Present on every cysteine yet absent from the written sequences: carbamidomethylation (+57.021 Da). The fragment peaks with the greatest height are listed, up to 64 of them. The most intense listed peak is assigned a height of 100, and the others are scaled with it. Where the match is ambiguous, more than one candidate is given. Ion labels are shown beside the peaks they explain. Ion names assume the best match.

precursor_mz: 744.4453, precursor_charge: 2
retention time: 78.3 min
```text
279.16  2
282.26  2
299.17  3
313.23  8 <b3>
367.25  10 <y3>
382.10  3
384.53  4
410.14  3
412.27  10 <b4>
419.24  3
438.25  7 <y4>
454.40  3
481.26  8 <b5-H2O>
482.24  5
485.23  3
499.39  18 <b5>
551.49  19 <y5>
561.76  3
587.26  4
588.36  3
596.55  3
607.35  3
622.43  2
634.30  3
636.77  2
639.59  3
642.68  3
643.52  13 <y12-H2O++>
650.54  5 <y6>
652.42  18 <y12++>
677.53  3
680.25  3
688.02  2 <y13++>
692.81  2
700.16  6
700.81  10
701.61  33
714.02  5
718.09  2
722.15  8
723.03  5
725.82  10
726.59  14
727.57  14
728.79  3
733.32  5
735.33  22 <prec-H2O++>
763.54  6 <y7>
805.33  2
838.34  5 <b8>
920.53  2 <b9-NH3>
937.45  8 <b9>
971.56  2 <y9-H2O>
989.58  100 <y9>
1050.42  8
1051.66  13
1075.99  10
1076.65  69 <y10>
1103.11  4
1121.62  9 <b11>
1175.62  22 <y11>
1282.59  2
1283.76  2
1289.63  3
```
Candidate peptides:
1. LAQVSPELVLASVR[Label:13C(6)] (99%)
Modifications: a heavy SILAC label on R14; Chemical formula: C60[13C]6H116N18O20; Theoretical neutral mass: 1486.8815 Da; Mass error: -3.6 ppm; Bonds covered: 10 of 13; Protein match: Exportin-T (Xpot, Q9CRT8); Protein positions: 416-429; Protein's organism: Mus musculus

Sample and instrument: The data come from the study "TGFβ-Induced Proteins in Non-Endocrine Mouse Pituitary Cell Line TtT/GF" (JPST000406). Derived from Mus musculus. Recorded for this sample: strain: TtT/GF; material: cultured cells; silac mix: vehicle (light) and TGFβ (heavy); fraction: fraction 13. Digestion of the proteins employed trypsin. Source instrument: LTQ Orbitrap. Fragment masses are of low resolution, good to about 0.5 m/z.